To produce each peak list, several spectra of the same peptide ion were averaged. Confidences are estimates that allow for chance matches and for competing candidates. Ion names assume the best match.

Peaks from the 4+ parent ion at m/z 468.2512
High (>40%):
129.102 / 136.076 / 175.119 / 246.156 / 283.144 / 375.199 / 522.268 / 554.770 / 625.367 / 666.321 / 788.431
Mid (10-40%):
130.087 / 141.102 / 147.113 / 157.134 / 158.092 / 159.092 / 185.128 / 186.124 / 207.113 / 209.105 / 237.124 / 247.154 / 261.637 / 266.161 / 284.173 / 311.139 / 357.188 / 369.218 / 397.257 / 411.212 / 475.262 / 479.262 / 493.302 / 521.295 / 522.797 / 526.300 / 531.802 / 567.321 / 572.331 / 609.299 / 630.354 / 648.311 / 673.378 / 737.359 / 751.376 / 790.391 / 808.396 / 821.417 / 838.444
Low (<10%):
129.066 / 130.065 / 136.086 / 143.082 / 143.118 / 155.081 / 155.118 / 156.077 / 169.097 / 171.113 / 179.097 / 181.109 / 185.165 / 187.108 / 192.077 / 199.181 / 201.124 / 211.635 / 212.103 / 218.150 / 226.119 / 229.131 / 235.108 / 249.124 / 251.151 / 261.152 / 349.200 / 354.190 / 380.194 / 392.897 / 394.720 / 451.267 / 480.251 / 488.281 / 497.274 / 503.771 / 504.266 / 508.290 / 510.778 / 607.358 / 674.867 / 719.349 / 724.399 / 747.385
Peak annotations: 158.092 y1-NH3; 159.092 imm W; 175.119 y1; 179.097 y3-H2O++; 181.109 a2; 209.105 b2; 229.131 y2-NH3; 246.156 y2; 261.152 b5++; 261.637 y4++; 354.190 b6++; 357.188 y3-H2O; 375.199 y3; 411.212 b7++; 475.262 b8++; 493.302 a5; 504.266 b5-NH3; 521.295 b5; 522.268 y4; 522.797 b9-H2O++; 531.802 b9++; 567.321 b10++; 609.299 y5; 648.311 y6-H2O; 666.321 y6; 674.867 b13++; 719.349 y7-H2O; 737.359 y7; 790.391 y8-H2O; 808.396 y8; 821.417 b7
Possible peptides:
1) AHRGVWNKLAAGSFEAR | 99%
PTMs: none
Calculated mass: 1868.9758 Da
Cleavages seen: 13 of 16
Protein: D-3-phosphoglycerate dehydrogenase (serA, P0A9T0)
Position in protein: 134-150
Organism: Escherichia coli
Order not shown by the fragments: A1-H2, R3-V5

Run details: Biological source: Escherichia coli. Fragmentation technique: HCD.